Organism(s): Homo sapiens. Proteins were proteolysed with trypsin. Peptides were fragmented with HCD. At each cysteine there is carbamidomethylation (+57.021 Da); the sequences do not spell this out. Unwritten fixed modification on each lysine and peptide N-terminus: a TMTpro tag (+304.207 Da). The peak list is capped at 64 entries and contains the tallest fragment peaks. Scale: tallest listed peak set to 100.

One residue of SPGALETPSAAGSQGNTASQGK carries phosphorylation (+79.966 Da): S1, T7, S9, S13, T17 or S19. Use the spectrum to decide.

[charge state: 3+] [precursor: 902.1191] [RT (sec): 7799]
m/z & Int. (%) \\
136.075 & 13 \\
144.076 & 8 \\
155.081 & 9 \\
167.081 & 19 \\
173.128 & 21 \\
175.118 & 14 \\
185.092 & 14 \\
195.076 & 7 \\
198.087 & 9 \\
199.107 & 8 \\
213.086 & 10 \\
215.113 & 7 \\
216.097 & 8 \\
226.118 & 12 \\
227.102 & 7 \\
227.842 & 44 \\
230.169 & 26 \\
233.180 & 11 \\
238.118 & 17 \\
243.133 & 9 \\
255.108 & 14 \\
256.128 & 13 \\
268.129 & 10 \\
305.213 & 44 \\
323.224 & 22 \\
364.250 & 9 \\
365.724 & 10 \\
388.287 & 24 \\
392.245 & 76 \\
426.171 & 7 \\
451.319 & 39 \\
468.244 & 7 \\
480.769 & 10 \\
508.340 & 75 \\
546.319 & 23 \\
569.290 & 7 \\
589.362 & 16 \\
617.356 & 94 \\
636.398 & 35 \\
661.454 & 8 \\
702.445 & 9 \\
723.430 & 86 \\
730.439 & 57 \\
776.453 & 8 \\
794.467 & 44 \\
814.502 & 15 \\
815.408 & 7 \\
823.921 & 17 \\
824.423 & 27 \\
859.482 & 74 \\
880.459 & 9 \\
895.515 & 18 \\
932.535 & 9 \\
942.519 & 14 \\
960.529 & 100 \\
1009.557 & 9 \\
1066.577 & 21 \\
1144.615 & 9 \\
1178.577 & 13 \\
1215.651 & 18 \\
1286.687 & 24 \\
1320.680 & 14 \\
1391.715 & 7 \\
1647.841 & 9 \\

The answer is S13, corresponding to SPGALETPSAAGS[+79.9663]QGNTASQGK. Take b9 at 1144.615, b10 at 1215.651 and b11 at 1286.687: this evidence fits S13 and not S9. Evidence: y6 at 895.515, y7 at 1009.557 and y8 at 1066.577. Fits S13. Does not fit T17. A modification at S13 accounts for b7 at 960.529, b10 at 1215.651 and b11 at 1286.687, whereas one at T7 does not.

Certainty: secure
Peak labels: 155.08 = PG internal; 167.08 = PS-H2O internal; 185.09 = PS internal; 198.09 = NT-H2O internal; 199.11 = TP internal; 216.10 = NT internal; 226.12 = PGA internal; 238.12 = PSA-H2O internal; 243.13 = LE internal; 256.13 = PSA internal; 305.21 = tag ion; 364.25 = a1; 392.25 = b1; 451.32 = y1; 468.24 = PGALE internal; 508.34 = y2; 546.32 = b3; 569.29 = PGALET internal; 589.36 = a4; 617.36 = b4; 636.40 = y3; 702.45 = a5; 723.43 = y4; 730.44 = b5; 776.45 = y5-H2O; 794.47 = y5; 823.92 = y15-H3PO4^2; 824.42 = y15-H3PO4^2+i; 859.48 = b6; 895.52 = y6; 932.54 = a7; 942.52 = b7-H2O; 960.53 = b7; 1009.56 = y7; 1066.58 = y8; 1144.62 = b9; 1215.65 = b10; 1286.69 = b11; 1320.68 = y11-H3PO4; 1391.72 = y12-H3PO4